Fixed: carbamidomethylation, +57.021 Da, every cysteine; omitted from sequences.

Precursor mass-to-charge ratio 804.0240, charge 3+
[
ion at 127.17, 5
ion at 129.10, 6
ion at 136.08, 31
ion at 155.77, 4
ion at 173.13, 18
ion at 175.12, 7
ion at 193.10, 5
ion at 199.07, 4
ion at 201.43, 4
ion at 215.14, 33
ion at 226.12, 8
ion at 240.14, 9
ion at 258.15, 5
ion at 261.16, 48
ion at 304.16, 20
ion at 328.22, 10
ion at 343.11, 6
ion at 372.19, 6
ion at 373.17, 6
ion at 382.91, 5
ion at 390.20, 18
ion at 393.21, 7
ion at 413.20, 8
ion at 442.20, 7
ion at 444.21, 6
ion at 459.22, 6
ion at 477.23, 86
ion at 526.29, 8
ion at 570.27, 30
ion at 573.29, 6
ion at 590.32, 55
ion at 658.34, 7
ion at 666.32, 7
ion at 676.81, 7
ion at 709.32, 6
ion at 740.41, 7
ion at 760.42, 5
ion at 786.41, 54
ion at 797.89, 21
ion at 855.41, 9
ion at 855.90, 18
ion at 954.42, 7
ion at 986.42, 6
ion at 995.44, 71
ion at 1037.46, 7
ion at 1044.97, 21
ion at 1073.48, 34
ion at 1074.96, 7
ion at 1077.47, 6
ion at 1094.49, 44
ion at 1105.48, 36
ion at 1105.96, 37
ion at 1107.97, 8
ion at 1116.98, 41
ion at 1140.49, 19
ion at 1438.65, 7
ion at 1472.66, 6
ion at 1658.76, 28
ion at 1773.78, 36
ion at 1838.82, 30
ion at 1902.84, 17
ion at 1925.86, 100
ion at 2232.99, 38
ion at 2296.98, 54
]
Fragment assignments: y16-CH4SO at 1925.86 | y16^2 at 995.44 | y19 at 2296.98 | y19-CH4SO at 2232.99 | y18^2 at 1105.48 | y14 at 1773.78 | y18-CH4SO^2 at 1073.48 | immonium Y at 136.08 | y4 at 570.27 | y13 at 1658.76 | y2 at 304.16 | y19-NH3^2 at 1140.49 | a2 at 173.13 | y15 at 1902.84 | b3-H2O at 240.14 | y1 at 175.12 | y16-H2O^2 at 986.42 | b3 at 258.15
Sequences that fit:
  LSGYSEDEIVNQSM(ox)RDHEER (confident, 99%)
Chemical formula: C97H152N30O40S
Calculated mass: 2409.0503 Da
Precursor error: -0.0 ppm
Share of listed intensity explained: 44%
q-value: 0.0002
Protein's organism: Trichoplusia ni

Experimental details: Species in the dataset: Spodoptera frugiperda and Trichoplusia ni. Sample details: strain: High Five; material: cells; extract: tryptic peptides, high pH reversed-phase prefractionated; method: MaxQuant Andromeda peak list, HCD FTMS. enzyme=trypsin. The software merged each recognised isotope cluster into one peak at charge 1.